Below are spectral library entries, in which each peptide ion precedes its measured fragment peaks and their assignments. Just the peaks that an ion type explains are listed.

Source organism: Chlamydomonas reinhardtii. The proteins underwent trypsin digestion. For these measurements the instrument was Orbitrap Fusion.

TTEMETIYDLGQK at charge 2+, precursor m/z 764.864
130.086 / 27 y1-NH3
185.092 / 63 b2-H2O
203.103 / 33 b2
314.134 / 66 b3-H2O
332.145 / 52 b3
332.192 / 36 y3
445.277 / 51 y4
560.304 / 48 y5
723.367 / 46 y6
937.499 / 100 y8
1066.541 / 60 y9
1197.581 / 26 y10
1326.626 / 28 y11
How sure: 0.99

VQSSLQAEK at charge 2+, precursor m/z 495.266
129.102 / 9 y1-H2O
130.086 / 10 y1-NH3
147.113 / 12 y1
211.107 / 15 b2-NH3
228.134 / 34 b2
242.150 / 9 internal-LQ
347.191 / 19 y3
436.727 / 10 y8-H2O^2
588.335 / 14 y5
675.367 / 12 y6
762.399 / 100 y7
873.431 / 16 y8-NH3
890.461 / 8 y8
How sure: 0.99

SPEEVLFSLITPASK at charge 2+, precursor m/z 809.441
234.145 / 36 y2
356.144 / 39 internal-PEE
402.234 / 100 y4
443.177 / 77 b4
503.281 / 53 y5
542.245 / 53 b5
655.331 / 30 b6
816.483 / 72 y8
963.553 / 54 y9
1076.634 / 78 y10
How sure: 0.99

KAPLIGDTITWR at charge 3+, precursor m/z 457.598
159.092 / 7 imm(W)
175.119 / 19 y1
183.149 / 10 internal-PL-CO
211.144 / 16 internal-PL
274.103 / 8 internal-GDT
288.134 / 6 internal-TW
324.228 / 12 internal-PLI
361.198 / 14 y2
393.248 / 9 b4-NH3
410.276 / 34 b4
462.245 / 100 y3
496.276 / 13 internal-PLIGD
523.360 / 11 b5
575.329 / 40 y4
676.377 / 23 y5
695.409 / 17 b7
773.395 / 6 y6-H2O
796.456 / 19 b8
830.415 / 16 y7-H2O
848.425 / 20 y7
943.502 / 7 y8-H2O
How sure: 0.99

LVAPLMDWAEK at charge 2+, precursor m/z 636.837
183.149 / 16 internal-PL-CO
185.165 / 86 a2
211.144 / 14 internal-PL
213.160 / 88 b2
284.196 / 14 b3
495.241 / 87 y8^2
530.760 / 29 y9^2
533.272 / 31 y4
648.300 / 20 y5
714.331 / 15 internal-PLMDWA
779.339 / 32 y6
892.422 / 20 y7
989.475 / 100 y8
1060.513 / 38 y9
How sure: 0.99